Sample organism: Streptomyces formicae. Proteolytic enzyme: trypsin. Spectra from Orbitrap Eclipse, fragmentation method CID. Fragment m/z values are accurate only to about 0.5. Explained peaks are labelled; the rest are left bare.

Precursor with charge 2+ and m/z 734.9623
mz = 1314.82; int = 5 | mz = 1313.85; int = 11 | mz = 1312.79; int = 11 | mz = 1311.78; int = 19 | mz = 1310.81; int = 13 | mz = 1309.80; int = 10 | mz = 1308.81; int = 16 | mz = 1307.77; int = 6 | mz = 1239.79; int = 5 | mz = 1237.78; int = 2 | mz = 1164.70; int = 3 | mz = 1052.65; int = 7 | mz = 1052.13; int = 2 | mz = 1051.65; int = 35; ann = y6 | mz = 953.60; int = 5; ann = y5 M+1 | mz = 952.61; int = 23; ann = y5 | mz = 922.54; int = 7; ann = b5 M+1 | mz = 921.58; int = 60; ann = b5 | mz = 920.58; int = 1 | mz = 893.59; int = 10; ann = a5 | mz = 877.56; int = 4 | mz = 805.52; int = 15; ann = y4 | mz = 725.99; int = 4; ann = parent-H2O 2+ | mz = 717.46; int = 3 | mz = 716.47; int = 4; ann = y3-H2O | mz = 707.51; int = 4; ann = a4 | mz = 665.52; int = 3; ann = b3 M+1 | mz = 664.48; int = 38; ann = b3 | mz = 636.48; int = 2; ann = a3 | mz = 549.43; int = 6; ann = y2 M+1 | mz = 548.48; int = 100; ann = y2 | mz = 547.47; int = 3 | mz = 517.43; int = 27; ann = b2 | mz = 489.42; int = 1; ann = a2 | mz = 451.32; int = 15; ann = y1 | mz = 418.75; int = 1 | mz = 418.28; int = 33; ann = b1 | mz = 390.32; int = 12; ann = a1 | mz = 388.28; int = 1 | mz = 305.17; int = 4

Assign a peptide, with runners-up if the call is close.
(+304.21)-IVFAWPK(+304.21) (confidence 0.99)

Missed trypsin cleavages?
There are none.

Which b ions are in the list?
b1, b2, b3 and b5.